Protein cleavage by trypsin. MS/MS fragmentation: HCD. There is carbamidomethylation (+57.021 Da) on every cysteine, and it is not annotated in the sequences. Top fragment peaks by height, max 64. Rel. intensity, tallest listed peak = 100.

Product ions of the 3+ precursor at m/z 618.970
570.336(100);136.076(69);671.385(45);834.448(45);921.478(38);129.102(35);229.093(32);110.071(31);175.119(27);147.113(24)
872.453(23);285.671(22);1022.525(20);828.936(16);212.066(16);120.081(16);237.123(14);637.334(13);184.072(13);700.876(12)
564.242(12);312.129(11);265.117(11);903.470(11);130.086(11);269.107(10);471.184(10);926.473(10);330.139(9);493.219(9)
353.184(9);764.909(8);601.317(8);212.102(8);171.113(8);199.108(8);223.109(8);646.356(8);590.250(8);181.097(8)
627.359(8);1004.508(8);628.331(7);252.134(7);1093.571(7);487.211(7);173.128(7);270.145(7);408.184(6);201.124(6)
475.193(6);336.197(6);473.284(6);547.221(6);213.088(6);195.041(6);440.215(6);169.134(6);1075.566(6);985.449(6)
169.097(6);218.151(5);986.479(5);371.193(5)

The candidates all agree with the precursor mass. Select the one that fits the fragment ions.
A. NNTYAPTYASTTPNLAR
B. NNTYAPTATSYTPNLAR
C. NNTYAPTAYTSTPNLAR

It is B, NNTYAPTATSYTPNLAR. Matched ions (b and y): 10 for A, 13 for B and 11 for C.

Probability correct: 0.99
Ion assignments:
ion	m/z
imm Y	136.08
int AP	169.10
int PT-CO	171.11
y1	175.12
int PT-H2O	181.10
int PT	199.11
b2-NH3	212.07
int PN	212.10
b2	229.09
int TY-CO	237.12
int APT-H2O	252.13
int TY	265.12
int APT	270.15
y5(2+)	285.67
b3-H2O	312.13
b3	330.14
y6(2+)	336.20
int PTAT	371.19
y4	473.28
b4-H2O	475.19
b5-NH3	547.22
b5	564.24
y5	570.34
y12-H2O(2+)	637.33
y6	671.39
y7	834.45
y8-H2O	903.47
y8	921.48
y9-H2O	1004.51
y9	1022.53
y10-H2O	1075.57
y10	1093.57